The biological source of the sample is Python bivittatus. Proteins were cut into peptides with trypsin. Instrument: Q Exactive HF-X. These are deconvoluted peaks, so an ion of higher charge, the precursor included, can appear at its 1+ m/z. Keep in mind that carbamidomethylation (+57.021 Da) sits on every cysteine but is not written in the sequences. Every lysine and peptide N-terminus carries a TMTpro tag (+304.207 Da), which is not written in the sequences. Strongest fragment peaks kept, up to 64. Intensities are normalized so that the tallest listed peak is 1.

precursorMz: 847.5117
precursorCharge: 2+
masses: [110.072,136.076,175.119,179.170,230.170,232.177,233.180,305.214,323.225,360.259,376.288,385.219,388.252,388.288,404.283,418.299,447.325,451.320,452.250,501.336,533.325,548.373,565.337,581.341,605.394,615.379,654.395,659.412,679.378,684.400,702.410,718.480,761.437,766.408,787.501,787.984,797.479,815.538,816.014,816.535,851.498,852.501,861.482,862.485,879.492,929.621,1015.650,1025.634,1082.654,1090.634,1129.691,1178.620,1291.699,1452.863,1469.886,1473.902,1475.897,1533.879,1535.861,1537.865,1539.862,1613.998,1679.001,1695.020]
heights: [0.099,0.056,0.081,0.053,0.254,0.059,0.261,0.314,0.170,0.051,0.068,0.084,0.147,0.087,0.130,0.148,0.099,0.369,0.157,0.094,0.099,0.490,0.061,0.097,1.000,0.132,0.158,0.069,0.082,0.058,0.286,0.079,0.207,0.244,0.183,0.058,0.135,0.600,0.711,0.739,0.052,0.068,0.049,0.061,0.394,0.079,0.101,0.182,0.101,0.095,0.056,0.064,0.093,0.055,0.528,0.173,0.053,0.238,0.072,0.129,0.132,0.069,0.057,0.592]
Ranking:
#1 M[Oxidation]INSLPIGPK (confidence 0.99)
PTMs: oxidation on M1
Formula: C64[13C]14H134N14[15N]4O20S
Intensity explained: 41%
Cleavages seen: 9 of 9
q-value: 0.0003
Organism: Python bivittatus
Observed mass: 1693.009 Da
What each peak is: 451.320 (y1) | 548.373 (y2) | 605.394 (y3) | 718.480 (y4) | 815.538 (y5) | 1015.650 (y7) | 1129.691 (y8) | 452.250 (b1) | 565.337 (b2) | 679.378 (b3) | 766.408 (b4) | 879.492 (b5) | 501.336 (b2-CH4SO) | 615.379 (b3-CH4SO) | 702.410 (b4-CH4SO) | 861.482 (b5-H2O) | 1025.634 (b7-CH4SO) | 1082.654 (b8-CH4SO) | 851.498 (a5) | 305.214 (whole tag)